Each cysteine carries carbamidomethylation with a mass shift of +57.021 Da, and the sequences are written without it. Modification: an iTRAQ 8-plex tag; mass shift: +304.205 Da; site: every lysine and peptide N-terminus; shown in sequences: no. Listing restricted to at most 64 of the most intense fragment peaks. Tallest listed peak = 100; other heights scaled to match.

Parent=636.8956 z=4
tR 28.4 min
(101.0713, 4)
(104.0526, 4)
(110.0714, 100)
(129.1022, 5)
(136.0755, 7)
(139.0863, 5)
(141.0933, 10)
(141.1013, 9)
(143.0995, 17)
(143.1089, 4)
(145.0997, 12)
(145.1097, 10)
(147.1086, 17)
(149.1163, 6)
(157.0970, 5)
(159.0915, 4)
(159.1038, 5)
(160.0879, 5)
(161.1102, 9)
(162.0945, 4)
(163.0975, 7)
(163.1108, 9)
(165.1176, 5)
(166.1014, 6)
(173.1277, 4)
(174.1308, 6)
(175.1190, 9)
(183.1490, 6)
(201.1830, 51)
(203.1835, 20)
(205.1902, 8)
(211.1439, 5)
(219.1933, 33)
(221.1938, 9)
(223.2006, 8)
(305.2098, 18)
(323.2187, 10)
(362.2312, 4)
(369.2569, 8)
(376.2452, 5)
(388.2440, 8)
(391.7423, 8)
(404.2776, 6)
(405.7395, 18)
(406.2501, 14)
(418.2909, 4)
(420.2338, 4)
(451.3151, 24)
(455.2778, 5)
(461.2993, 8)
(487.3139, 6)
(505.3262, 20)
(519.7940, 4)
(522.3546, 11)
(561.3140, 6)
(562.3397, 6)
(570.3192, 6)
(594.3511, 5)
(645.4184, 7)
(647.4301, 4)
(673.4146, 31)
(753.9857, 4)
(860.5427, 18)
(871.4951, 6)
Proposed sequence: TVPAHVETLKPLQAK
ID confidence: 99%
Modifications: only the fixed ones | Chemical formula: C95[13C]21H198N29[15N]3O30 | Calculated monoisotopic mass: 2543.5567 Da | Mass error: -1.3 ppm | Cleavages seen: 9 of 14 | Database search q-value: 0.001 | Precursor neutral mass: 2543.553 Da | Order not shown by the fragments: T1-V2, P3-A4, L9-K10, P11-Q13
Fragment ions:
- Imm-Q, 101.07
- Imm-H, 110.07
- tag ion, 305.21
- b5++, 405.74
- y1, 451.32
- b6++, 455.28
- b2-H2O, 487.31
- b2, 505.33
- b7++, 519.79
- y2, 522.35
- b8-H2O++, 561.31
- b10+++, 562.34
- b8++, 570.32
- a4, 645.42
- int(TLK), 647.43
- b4, 673.41
- y8++, 753.99
- y5, 860.54

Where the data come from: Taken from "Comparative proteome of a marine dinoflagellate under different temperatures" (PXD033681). The sample comes from Prorocentrum donghaiense. Sample details: material: cells; medium: K medium in filtered seawater (30 psu); itraq mix: 19, 22, 25 and 28 °C, two biological replicates each. Enzyme used for proteolysis: trypsin. The mass spectrometer used was Q Exactive, with HCD as the fragmentation method.